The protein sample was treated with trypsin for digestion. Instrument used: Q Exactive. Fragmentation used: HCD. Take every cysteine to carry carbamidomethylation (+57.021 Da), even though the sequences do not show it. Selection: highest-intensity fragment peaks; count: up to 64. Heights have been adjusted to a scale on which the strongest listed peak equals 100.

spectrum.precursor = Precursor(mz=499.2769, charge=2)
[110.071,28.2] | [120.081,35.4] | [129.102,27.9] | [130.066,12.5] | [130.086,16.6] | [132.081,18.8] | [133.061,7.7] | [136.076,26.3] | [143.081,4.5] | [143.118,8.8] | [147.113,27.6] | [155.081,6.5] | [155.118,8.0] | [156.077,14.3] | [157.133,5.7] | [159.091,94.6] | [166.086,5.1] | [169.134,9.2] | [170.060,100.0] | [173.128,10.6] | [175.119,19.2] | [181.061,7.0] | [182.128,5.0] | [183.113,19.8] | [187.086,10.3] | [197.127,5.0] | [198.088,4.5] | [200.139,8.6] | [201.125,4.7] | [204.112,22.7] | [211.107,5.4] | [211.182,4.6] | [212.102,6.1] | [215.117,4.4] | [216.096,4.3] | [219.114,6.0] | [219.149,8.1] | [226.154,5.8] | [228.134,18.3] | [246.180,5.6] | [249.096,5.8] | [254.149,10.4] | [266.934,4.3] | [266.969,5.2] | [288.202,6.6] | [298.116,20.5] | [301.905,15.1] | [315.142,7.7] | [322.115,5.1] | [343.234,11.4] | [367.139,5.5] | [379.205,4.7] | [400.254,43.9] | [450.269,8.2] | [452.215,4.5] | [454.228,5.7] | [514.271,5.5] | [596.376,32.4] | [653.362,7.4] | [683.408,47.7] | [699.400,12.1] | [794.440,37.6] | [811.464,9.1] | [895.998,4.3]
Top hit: WQSPVGPVK (very high)
PTMs: none; Formula: C47H72N12O12; Theoretical neutral mass: 996.5393 Da; Precursor error: -0.0 ppm; Backbone bonds with an ion: 7 of 8; Neutral mass: 996.539 Da
Explained peaks:
[110.071,28.2] <n/a> | [120.081,35.4] <n/a> | [129.102,27.9] <y1-H2O> | [130.066,12.5] <n/a> | [130.086,16.6] <y1-NH3> | [132.081,18.8] <n/a> | [133.061,7.7] <n/a> | [136.076,26.3] <n/a> | [143.081,4.5] <n/a> | [143.118,8.8] <n/a> | [147.113,27.6] <y1> | [155.081,6.5] <n/a> | [155.118,8.0] <n/a> | [156.077,14.3] <n/a> | [157.133,5.7] <n/a> | [159.091,94.6] <imm. W> | [166.086,5.1] <n/a> | [169.134,9.2] <n/a> | [170.060,100.0] <n/a> | [173.128,10.6] <n/a> | [175.119,19.2] <n/a> | [181.061,7.0] <n/a> | [182.128,5.0] <n/a> | [183.113,19.8] <n/a> | [187.086,10.3] <n/a> | [197.127,5.0] <n/a> | [198.088,4.5] <n/a> | [200.139,8.6] <n/a> | [201.125,4.7] <n/a> | [204.112,22.7] <n/a> | [211.107,5.4] <n/a> | [211.182,4.6] <n/a> | [212.102,6.1] <n/a> | [215.117,4.4] <n/a> | [216.096,4.3] <n/a> | [219.114,6.0] <n/a> | [219.149,8.1] <n/a> | [226.154,5.8] <n/a> | [228.134,18.3] <n/a> | [246.180,5.6] <y2> | [249.096,5.8] <n/a> | [254.149,10.4] <int PVG> | [266.934,4.3] <n/a> | [266.969,5.2] <n/a> | [288.202,6.6] <n/a> | [298.116,20.5] <b2-NH3> | [301.905,15.1] <n/a> | [315.142,7.7] <b2> | [322.115,5.1] <n/a> | [343.234,11.4] <y3> | [367.139,5.5] <n/a> | [379.205,4.7] <n/a> | [400.254,43.9] <y4> | [450.269,8.2] <int PVGPV> | [452.215,4.5] <n/a> | [454.228,5.7] <n/a> | [514.271,5.5] <n/a> | [596.376,32.4] <y6> | [653.362,7.4] <n/a> | [683.408,47.7] <y7> | [699.400,12.1] <n/a> | [794.440,37.6] <y8-NH3> | [811.464,9.1] <y8> | [895.998,4.3] <n/a>